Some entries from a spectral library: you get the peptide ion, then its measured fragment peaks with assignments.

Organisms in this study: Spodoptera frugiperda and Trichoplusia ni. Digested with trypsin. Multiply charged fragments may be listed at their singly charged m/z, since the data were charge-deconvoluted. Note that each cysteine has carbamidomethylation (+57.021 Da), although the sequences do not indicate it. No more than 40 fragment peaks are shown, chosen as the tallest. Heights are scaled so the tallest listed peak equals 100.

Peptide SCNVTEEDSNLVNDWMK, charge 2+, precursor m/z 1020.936
[120.081, 9]
[129.102, 9] [y1-18]
[130.087, 8] [y1-17]
[133.043, 5] [imm. C(cam)]
[136.076, 8]
[147.113, 16] [y1]
[159.092, 14] [imm. W]
[169.097, 6]
[175.119, 5]
[186.124, 24] [internal NV-28]
[213.033, 11]
[214.119, 13] [internal NV]
[220.075, 8] [a2]
[248.070, 100] [b2]
[271.104, 7]
[272.172, 5]
[275.081, 10] [internal CN]
[278.154, 16] [y2]
[297.156, 6] [internal NVT-18]
[302.115, 5] [internal DW]
[311.136, 5]
[315.166, 8] [internal NVT]
[362.113, 52] [b3]
[416.157, 22] [internal NDW]
[433.187, 20] [a4]
[461.182, 23] [b4]
[464.233, 23] [y3]
[562.233, 5] [b5]
[579.261, 16] [y4]
[604.315, 6]
[676.271, 6] [y5-17]
[693.303, 47] [y5]
[792.372, 24] [y6]
[905.457, 10] [y7]
[1106.531, 16] [y9]
[1221.558, 15] [y10]
[1350.601, 15] [y11]
[1461.640, 7] [y12-18]
[1479.642, 12] [y12]
[1580.691, 29] [y13]
Assignment confidence: high, 99%

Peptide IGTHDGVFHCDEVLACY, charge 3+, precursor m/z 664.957
[110.072, 22] [imm. H]
[116.017, 7]
[120.081, 15] [imm. F]
[129.102, 13]
[130.086, 6]
[133.043, 46] [imm. C(cam)]
[136.076, 48] [imm. Y]
[147.113, 9]
[165.055, 26]
[171.113, 6] [b2]
[175.119, 12]
[182.081, 37] [y1]
[200.139, 20]
[217.082, 8] [internal DE-28]
[232.075, 9] [internal AC]
[245.077, 14] [internal DE]
[279.079, 7]
[280.063, 6]
[324.101, 10] [y2-18]
[325.083, 7]
[342.111, 27] [y2]
[405.107, 6] [internal CDE]
[517.311, 6]
[524.247, 6] [b5]
[827.407, 8] [b8]
[964.462, 11] [b9]
[973.542, 8]
[1100.460, 10]
[1124.494, 7] [b10]
[1221.506, 9] [b11-18]
[1239.520, 40] [b11]
[1255.478, 11]
[1340.569, 22] [a12]
[1350.550, 12] [b12-18]
[1354.544, 9]
[1368.563, 100] [b12]
[1421.626, 8]
[1439.634, 29] [a13]
[1449.618, 7] [b13-18]
[1467.631, 45] [b13]
Assignment confidence: high, 99%

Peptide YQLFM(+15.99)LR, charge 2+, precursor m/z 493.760
[110.072, 6]
[119.049, 4]
[120.081, 19] [imm. F]
[129.103, 5]
[130.087, 3]
[136.076, 100] [imm. Y]
[147.044, 7]
[147.113, 5]
[158.092, 3] [y1-17]
[175.119, 14] [y1]
[181.062, 5]
[181.097, 33]
[185.165, 5]
[197.129, 3]
[212.103, 4]
[217.082, 4]
[218.060, 4]
[219.149, 3]
[244.166, 3]
[258.076, 4]
[271.177, 3] [y2-17]
[275.103, 8] [b2-17]
[288.203, 5] [y2]
[292.129, 13] [b2]
[331.142, 3]
[354.213, 3]
[371.235, 3]
[435.237, 4] [y3]
[449.251, 4]
[518.309, 16] [y4-64]
[582.308, 11] [y4]
[631.393, 51] [y5-64]
[695.391, 16] [y5]
[742.424, 14]
[759.450, 8] [y6-64]
[803.430, 3]
[805.440, 5]
[806.423, 4] [y6-17]
[979.459, 3]
[1007.454, 4]
Assignment confidence: high, 99%